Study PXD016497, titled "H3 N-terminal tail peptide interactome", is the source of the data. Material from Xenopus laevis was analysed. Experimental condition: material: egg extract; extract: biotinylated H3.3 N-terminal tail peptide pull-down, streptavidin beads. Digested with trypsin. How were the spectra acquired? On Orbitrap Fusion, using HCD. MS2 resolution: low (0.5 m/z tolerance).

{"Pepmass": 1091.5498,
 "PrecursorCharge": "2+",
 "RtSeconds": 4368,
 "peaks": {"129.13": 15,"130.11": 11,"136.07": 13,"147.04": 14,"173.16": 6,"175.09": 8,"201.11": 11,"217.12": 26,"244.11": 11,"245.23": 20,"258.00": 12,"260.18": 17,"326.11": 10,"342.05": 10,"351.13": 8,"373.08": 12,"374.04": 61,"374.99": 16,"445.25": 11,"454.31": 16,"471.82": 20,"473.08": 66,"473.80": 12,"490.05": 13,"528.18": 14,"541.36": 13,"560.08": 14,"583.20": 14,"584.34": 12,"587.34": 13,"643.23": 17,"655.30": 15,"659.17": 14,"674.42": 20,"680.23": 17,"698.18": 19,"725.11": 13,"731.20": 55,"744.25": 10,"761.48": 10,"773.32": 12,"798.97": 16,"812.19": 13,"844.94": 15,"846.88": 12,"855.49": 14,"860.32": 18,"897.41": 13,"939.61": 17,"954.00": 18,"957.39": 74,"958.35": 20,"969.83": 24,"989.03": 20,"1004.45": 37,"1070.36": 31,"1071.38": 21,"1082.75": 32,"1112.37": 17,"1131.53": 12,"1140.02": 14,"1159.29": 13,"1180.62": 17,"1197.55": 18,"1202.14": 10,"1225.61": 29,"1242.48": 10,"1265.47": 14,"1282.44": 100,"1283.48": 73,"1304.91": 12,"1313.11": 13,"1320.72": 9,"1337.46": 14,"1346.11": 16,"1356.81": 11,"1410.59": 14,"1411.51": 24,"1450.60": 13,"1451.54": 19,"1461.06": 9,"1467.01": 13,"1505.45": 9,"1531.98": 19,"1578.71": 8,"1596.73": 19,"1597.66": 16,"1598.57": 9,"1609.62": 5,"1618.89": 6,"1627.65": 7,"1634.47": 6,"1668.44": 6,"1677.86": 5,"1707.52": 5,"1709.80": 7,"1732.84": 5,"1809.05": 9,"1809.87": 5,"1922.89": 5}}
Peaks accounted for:
y1	147.04
a2	217.12
b2	245.23
y2	260.18
b3	374.04
a4	445.25
b4	473.08
y4	490.05
y5-NH3	560.08
b6	643.23
y6	674.42
y7	731.20
a7	744.25
y15 2+	798.97
y16 2+	855.49
y8	860.32
y9	957.39
y9 M+1	958.35
y10	1070.36
y10 M+1	1071.38
precursor-H2O 2+	1082.75
b10	1112.37
b11	1225.61
y12-NH3	1265.47
y12	1282.44
y12 M+1	1283.48
y13	1410.59
b13	1451.54
y15-H2O	1578.71
y15	1596.73
y15 M+1	1597.66
y16	1709.80
b18	1922.89
Top hit: MIEVLGEKPDLPEGPSDDLK
Match probability: 0.50
Lower-ranked matches: MIEVLGEKPDLPEGPSDDIK (prob. 0.50)
These differ only by I and L, which have the same mass.